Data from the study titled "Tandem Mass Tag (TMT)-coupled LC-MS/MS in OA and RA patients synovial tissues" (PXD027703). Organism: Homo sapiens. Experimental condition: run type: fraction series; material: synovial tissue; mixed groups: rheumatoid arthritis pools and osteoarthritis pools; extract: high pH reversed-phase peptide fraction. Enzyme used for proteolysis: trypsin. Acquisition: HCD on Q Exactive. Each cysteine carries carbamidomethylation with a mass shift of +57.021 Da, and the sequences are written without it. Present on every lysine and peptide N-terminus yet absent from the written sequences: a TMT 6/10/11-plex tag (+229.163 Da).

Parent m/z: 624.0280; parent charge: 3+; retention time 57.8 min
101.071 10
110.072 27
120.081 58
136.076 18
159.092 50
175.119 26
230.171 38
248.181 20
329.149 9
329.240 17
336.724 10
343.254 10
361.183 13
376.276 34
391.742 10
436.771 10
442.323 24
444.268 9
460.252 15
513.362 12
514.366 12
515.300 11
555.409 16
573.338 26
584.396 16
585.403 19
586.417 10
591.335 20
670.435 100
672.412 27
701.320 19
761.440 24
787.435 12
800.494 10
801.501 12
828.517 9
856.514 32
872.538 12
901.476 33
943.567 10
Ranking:
1. VLIDWINDVLVGER, probability 0.99
Calculated mass: 1869.0563 Da; Bonds covered: 12 of 13; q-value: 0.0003; Source protein: Alpha-parvin (PARVA, Q9NVD7); Location: 100-113; Organism: Homo sapiens; Observed mass: 1869.062 Da; Order not shown by the fragments: G12-E13
Ion assignments: 670.435 -> b4 | 159.092 -> Imm-W | 230.171 -> tag ion | 901.476 -> y8 | 856.514 -> b5 | 672.412 -> y6 | 573.338 -> y5 | 175.119 -> y1 | 442.323 -> b2 | 329.240 -> b1 | 555.409 -> b3 | 460.252 -> y4 | 361.183 -> y3 | 787.435 -> y7 | 828.517 -> a5 | 329.149 -> internal-NDV